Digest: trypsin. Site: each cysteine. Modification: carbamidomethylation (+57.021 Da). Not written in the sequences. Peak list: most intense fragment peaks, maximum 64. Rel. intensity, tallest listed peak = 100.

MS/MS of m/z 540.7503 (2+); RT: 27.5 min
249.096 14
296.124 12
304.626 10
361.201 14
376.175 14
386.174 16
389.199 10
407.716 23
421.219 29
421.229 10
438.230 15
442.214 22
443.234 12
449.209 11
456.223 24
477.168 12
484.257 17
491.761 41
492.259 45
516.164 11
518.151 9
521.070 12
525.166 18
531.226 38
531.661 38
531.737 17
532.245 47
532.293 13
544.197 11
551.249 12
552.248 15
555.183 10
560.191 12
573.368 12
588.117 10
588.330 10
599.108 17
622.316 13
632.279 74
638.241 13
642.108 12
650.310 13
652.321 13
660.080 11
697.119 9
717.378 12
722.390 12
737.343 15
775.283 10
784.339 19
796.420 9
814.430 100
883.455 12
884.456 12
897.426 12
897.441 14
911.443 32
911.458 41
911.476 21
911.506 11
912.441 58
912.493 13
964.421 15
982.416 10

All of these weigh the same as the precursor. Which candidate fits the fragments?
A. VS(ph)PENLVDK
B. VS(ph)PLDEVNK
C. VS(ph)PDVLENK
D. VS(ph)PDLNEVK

The answer is A. The b and y ions that match come to 5 for A, 3 for B, 3 for C and 3 for D.

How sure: near certain
Fragment assignments:
y3	361.201
y5	588.330
y6	717.378
y7	814.430
y7^2+	407.716
y7-18	796.420
y8-98	883.455
y8-17	964.421
b6-98	622.316
precursor-98^2+	491.761
precursor-18^2+	531.737
precursor-17^2+	532.245
precursor-98^2+ 13C	492.259
y8-98 13C	884.456